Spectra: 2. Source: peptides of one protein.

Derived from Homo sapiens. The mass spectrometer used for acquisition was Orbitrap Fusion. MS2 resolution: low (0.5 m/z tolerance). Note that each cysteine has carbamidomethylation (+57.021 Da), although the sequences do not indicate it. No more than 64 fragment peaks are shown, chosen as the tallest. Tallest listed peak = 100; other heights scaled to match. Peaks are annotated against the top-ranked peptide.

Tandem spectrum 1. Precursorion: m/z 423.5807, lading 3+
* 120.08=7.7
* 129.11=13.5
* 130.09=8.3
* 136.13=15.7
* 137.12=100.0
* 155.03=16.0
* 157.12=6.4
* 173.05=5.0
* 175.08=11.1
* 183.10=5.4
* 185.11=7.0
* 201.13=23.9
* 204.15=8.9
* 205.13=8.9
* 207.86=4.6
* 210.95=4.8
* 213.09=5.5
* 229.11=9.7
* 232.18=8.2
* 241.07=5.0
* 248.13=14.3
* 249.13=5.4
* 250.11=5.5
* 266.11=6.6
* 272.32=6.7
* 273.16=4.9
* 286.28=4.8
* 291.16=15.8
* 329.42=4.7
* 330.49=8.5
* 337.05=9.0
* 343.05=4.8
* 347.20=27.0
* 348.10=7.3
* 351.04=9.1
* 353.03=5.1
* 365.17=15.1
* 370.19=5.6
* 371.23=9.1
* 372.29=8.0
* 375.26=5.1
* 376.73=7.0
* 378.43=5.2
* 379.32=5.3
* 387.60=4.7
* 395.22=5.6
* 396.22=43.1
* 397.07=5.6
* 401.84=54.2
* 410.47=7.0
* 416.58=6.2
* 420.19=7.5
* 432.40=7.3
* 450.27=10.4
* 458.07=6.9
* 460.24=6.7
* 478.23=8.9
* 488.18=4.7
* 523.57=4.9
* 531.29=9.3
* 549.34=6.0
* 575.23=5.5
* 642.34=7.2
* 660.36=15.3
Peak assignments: y1 (155.03), y2 (291.16), y3 (420.19), y6^2+ (396.22), b2 (250.11), b3 (365.17), b4 (478.23), y1-H2O (137.12), y4-H2O (531.29), b2-H2O (232.18), b3-H2O (347.20), b4-H2O (460.24), a3 (337.05), a4 (450.27)
Possible identities:
- K[Label:13C(6)15N(2)]LDLNQEEK[Label:13C(6)15N(2)]K[Label:13C(6)15N(2)] 0.99

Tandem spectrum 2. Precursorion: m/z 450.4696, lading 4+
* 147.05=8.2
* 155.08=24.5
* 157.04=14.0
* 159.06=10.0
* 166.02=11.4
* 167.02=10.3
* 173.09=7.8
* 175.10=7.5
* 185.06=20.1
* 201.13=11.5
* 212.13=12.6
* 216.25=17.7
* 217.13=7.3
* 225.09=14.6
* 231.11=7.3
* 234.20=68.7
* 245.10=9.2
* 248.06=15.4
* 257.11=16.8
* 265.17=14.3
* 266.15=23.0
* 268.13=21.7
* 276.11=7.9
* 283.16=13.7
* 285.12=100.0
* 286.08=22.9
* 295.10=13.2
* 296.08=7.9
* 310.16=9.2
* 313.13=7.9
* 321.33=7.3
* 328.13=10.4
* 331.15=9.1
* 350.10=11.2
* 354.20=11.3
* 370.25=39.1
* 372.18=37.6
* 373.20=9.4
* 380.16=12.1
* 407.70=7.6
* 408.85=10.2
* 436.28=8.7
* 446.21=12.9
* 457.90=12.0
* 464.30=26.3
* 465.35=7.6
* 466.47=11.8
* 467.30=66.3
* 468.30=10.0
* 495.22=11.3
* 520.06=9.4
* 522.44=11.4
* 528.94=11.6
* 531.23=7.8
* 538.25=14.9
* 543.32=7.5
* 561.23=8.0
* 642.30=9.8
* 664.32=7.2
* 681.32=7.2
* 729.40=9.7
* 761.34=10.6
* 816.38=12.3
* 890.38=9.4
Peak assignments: y1 (155.08), y2 (283.16), y3 (370.25), y4 (467.30), y4^2+ (234.20), y5 (538.25), b2 (285.12), b3 (372.18), b6 (681.32), b9^2+ (531.23), y2-H2O (265.17), y2-NH3 (266.15), b8-H2O^2+ (457.90), a2 (257.11), precursor-H2O^4+ (446.21), b3 M+1 (373.20), y4 M+1 (468.30)
Possible identities:
- FHSPPDK[Label:13C(6)15N(2)]DEAEAPSQK[Label:13C(6)15N(2)] 0.99

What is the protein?
DNA repair protein XRCC1 (XRCC1, P18887).

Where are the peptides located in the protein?
FHSPPDKDEAEAPSQK (149-164), KLDLNQEEKK (247-256).

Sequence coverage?
The peptides include 26 of the 633 residues of the protein (4%).